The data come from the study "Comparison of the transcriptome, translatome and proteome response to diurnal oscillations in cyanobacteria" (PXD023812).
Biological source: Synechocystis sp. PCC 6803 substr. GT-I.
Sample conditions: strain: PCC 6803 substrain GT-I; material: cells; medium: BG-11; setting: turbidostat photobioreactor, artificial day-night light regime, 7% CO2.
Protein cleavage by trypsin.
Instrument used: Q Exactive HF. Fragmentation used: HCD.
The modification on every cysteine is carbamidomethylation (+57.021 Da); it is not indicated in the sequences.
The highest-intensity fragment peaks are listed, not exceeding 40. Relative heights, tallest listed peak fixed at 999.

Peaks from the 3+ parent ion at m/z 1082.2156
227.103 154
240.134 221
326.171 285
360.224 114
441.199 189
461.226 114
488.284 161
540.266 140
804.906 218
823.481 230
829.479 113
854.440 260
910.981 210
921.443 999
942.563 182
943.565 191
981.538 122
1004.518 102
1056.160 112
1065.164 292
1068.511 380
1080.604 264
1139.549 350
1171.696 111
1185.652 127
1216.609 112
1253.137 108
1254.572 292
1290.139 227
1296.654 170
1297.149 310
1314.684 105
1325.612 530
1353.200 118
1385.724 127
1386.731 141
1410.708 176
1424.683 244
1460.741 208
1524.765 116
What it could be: {"VPEVDISALRPGQMVDIVADAFPNETFTGR": "90%"}
PTMs: none
Precursor mass error: +0.5 ppm
Intensity explained: 63%
Bond coverage: 14 of 29
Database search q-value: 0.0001
Protein: Slr1207 protein (slr1207, P73357)
Protein positions: 361-390
Observed mass: 3243.625 Da
Residues the ladder does not order: V1-P2, A8-R10, P11-D16, P23-R30
Peak labels: 227.103 int(PE), 326.171 b3, 441.199 int(PEVD), 461.226 y8(2+), 540.266 b5, 854.440 b16(2+), 910.981 b17(2+), 921.443 y8, 1068.511 y9, 1080.604 b10, 1139.549 y10, 1253.137 y23(2+), 1254.572 y11, 1296.654 y24(2+), 1297.149 y24(2+) iso1, 1325.612 y12, 1353.200 y25(2+), 1410.708 y26(2+), 1424.683 y13, 1524.765 y28(2+)